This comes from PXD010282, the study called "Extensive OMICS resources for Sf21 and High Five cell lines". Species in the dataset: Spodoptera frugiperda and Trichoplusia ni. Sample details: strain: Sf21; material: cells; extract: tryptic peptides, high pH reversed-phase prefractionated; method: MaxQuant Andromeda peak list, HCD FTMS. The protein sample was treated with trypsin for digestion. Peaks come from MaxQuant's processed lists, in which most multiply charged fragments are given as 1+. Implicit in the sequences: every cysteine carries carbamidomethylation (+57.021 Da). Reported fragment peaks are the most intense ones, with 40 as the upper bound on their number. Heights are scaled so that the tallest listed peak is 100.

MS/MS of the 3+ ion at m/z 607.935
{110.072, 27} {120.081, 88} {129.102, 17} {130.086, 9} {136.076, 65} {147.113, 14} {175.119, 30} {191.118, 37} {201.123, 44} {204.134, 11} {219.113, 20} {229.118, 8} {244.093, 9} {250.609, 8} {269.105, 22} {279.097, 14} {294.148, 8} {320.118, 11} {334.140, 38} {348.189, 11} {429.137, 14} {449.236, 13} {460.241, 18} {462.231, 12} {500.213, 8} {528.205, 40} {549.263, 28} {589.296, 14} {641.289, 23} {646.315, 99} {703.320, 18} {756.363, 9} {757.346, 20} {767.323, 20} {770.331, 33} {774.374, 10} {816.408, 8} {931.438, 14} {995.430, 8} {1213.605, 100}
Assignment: HMCVIEYDQPSSAER
Confidence: firm
Not ruled out: none close
Molecular formula: C75H116N22O27S2
Share of listed intensity explained: 46%
Bonds covered: 10 of 14
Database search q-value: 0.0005
Measured neutral mass: 1820.783 Da
Annotated peaks: 175.119 (y1) | 462.231 (y4) | 549.263 (y5) | 646.315 (y6) | 774.374 (y7) | 269.105 (b2) | 429.137 (b3) | 528.205 (b4) | 641.289 (b5) | 770.331 (b6) | 756.363 (y7-H2O) | 757.346 (y7-NH3) | 500.213 (a4) | 244.093 (internal DQ) | 279.097 (internal YD) | 110.072 (immonium H) | 136.076 (immonium Y)